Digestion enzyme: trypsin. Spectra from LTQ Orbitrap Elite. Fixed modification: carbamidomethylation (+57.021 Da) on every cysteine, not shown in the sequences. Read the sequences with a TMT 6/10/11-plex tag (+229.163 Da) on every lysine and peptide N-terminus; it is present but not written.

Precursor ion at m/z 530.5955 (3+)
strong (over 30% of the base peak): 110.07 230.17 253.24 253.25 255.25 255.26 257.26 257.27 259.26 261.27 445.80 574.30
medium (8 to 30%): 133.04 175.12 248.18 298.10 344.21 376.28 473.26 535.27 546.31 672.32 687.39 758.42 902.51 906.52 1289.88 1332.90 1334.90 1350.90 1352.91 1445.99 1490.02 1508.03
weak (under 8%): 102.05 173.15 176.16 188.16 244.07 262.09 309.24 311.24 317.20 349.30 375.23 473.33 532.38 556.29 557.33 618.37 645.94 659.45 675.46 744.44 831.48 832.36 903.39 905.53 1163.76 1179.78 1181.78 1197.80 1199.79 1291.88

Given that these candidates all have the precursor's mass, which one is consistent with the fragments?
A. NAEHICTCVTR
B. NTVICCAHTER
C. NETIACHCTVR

C, namely NETIACHCTVR. b and y ions matched: 4 for A, 2 for B and 11 for C.

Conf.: 99%
Fragment assignments:
175.12 y1
375.23 y3
535.27 y4
672.32 y5
832.36 y6
903.39 y7
344.21 b1
473.26 b2
574.30 b3
687.39 b4
758.42 b5
556.29 b3-H2O
546.31 a3
102.05 imm. E
110.07 imm. H
133.04 imm. C(cam)
230.17 tag ion